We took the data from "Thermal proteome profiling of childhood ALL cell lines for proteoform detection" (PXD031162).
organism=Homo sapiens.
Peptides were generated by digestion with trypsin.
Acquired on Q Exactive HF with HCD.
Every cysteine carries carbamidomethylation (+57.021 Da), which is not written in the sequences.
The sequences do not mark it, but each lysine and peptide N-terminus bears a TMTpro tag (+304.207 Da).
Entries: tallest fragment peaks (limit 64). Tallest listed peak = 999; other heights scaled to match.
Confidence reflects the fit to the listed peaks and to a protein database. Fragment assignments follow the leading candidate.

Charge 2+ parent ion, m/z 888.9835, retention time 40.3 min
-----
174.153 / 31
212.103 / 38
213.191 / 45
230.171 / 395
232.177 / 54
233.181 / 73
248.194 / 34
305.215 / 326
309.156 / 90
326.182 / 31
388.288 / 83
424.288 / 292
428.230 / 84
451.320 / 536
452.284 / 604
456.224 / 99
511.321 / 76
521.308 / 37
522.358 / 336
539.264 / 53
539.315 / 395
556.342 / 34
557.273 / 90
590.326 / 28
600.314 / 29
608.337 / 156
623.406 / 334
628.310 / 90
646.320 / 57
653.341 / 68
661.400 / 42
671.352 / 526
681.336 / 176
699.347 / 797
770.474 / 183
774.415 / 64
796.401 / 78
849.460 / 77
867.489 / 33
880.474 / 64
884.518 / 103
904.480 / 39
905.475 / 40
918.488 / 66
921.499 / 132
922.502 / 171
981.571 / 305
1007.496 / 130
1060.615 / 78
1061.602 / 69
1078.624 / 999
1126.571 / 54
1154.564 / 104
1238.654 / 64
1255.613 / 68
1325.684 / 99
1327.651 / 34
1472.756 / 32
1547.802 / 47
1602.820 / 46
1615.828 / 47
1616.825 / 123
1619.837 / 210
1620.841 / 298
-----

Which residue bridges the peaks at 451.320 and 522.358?
Difference 71.038, in line with alanine (A) (residue mass 71.037).

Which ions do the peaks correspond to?
212.103 (int(PN)), 305.215 (tag ion), 309.156 (int(PPN)), 424.288 (a1), 451.320 (y1), 452.284 (b1), 456.224 (int(PPNF)), 511.321 (a2), 521.308 (b2-18), 522.358 (y2), 539.315 (b2), 557.273 (int(PPNFT)), 623.406 (y3), 628.310 (int(PPNFTA)), 671.352 (a3), 681.336 (b3-18), 699.347 (b3), 770.474 (y4), 796.401 (b4), 867.489 (y5-17), 880.474 (p-17(2+)), 884.518 (y5), 981.571 (y6), 1007.496 (b6), 1060.615 (y7-18), 1061.602 (y7-17), 1078.624 (y7), 1126.571 (a7), 1154.564 (b7), 1238.654 (y8), 1255.613 (b8), 1325.684 (y9)

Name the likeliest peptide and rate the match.
* FSCPPNFTAK: 99%

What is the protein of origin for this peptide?
DNA-directed RNA polymerase I subunit RPA34 (POLR1G, O15446), residues 12 to 21.

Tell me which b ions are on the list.
b1, b2, b3, b4, b6, b7 and b8.

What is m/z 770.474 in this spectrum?
Ion: y4. m/z: 770.474. Corresponds to the last 4 residues (FTAK), charge 1+.

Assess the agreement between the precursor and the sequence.
Theoretical m/z = 888.9836, thus error = -0.1 ppm.